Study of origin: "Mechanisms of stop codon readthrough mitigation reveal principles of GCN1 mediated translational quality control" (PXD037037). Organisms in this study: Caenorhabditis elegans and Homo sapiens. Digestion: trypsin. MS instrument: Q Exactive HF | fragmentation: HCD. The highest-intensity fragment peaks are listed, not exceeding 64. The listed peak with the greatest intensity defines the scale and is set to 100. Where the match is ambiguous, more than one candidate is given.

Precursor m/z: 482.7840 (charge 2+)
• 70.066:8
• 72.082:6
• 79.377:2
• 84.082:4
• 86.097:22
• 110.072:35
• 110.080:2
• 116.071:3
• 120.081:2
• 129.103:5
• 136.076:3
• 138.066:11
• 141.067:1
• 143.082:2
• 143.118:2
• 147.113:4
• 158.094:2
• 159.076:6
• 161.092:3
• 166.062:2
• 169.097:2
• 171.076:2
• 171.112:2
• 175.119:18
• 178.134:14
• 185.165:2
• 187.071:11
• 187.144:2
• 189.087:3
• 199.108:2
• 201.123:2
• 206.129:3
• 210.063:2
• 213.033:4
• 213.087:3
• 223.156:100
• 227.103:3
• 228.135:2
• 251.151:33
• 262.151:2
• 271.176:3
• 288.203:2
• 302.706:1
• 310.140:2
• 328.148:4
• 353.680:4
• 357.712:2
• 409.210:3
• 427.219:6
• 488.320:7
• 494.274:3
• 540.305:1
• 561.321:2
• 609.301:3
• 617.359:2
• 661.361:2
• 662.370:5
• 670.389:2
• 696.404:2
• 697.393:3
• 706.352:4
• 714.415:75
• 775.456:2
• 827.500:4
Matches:
1. HIPETVIR (0.99)
Modified residues: none
Calculated mass: 963.5502 Da
Precursor mass error: +3.4 ppm
Bonds covered: 6 of 7
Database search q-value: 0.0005
Protein match: Probable phospholipid-transporting ATPase tat-5 (tat-5, G5EBH1)
Position in protein: 418-425
Observed mass: 963.553 Da
Order taken from the database: T5-V6
Peak assignments:
mz,ion
175.119,y1 +R
288.203,y2 +I
488.320,y4 +TV
617.359,y5 +E
714.415,y6 +P
357.712,y6^2
827.500,y7 +I
251.151,b2 +HI
158.094,y1-NH3
271.176,y2-NH3
696.404,y6-H2O
697.393,y6-NH3
223.156,a2
199.108,internal-PE-CO
201.123,internal-TV
227.103,internal-PE
310.140,internal-PET-H2O
328.148,internal-PET
427.219,internal-PETV
540.305,internal-PETVI
70.066,Imm-P
72.082,Imm-V
86.097,Imm-L/I
110.072,Imm-H